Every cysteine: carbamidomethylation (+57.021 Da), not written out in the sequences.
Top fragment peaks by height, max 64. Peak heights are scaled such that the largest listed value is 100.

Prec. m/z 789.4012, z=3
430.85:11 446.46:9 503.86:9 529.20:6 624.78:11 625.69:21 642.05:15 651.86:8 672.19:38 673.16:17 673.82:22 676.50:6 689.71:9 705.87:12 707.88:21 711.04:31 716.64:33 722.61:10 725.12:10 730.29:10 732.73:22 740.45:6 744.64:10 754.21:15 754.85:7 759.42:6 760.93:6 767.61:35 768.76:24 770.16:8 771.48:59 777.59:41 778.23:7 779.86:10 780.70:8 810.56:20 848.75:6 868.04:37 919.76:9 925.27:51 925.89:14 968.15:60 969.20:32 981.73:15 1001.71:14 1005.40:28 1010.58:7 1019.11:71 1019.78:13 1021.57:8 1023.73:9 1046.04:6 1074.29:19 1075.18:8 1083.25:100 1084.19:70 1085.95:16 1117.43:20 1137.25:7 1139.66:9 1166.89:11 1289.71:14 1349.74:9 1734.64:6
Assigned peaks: 672.19 y12 2+, 730.29 b7-NH3, 754.21 y13 2+, 754.85 b14 2+, 759.42 y6, 810.56 y14 2+, 868.04 y15 2+, 925.27 y16 2+, 1005.40 b9-H2O, 1019.11 y18 2+, 1083.25 y19 2+
Proposed sequence: AEETSNDLYGSIDLVVDKLER
Confidence: 0.90
Other candidates: none
Error: +7.1 ppm
Intensity explained: 30%
Bonds covered: 9 of 20
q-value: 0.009
Protein match: Ribosome hibernation promoting factor (hpf, A0A2T5IMJ6)
Protein positions: 70-90
Protein's organism: Trichococcus patagoniensis
Observed mass: 2365.182 Da
Stretches of unproven order: A1-E2, T4-S5, G10-L14, V16-R21

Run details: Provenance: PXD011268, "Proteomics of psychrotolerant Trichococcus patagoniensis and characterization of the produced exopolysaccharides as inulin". organism=Trichococcus patagoniensis. The sample: strain: DSM 18806T; material: cells; treatment: growth at 0 °C; extract: French press lysate, in-gel tryptic digest; fraction: gel slice d. Peptides were produced with trypsin as the protease. How were the spectra acquired? On LTQ Orbitrap, using CID. Fragments were measured at unit resolution, so match them within 0.5 m/z.